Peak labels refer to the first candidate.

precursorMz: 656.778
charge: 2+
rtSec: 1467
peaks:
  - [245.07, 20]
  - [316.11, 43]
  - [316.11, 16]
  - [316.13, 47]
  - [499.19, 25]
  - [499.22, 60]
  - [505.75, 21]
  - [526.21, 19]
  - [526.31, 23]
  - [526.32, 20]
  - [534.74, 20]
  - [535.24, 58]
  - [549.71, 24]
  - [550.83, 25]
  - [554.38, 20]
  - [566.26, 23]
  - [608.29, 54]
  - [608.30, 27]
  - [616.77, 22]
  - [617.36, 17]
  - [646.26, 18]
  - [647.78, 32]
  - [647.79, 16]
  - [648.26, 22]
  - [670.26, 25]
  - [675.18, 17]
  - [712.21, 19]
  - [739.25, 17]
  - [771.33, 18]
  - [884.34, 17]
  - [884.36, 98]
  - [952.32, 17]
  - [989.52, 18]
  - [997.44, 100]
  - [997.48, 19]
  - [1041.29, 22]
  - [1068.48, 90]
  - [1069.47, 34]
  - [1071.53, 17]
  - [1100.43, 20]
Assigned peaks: 884.36 -> y6, 997.44 -> y7 +I, 499.22 -> y7^2, 1068.48 -> y8 +A, 534.74 -> y8^2, 316.11 -> b3 +DEA, 526.21 -> b5-H2O, 647.78 -> prec-H2O^2, 648.26 -> prec-NH3^2
Plausible peptides:
1. DEAIDY[+79.9663]HELK	probable, 90%
PTMs: phosphorylation on Y6; Formula: C54H82N13O23P; Theoretical neutral mass: 1311.5384 Da; Backbone bonds with an ion: 3 of 9; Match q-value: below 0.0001; Protein: Centrin-3 (CETN3, O15182); Position in protein: 42-51; Protein's organism: Homo sapiens; Measured neutral mass: 1311.541 Da; Stretches of unproven order: D1-E2, D5-K10

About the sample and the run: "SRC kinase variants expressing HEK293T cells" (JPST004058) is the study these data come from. Sampled organism(s): Homo sapiens. Proteolytic enzyme: trypsin.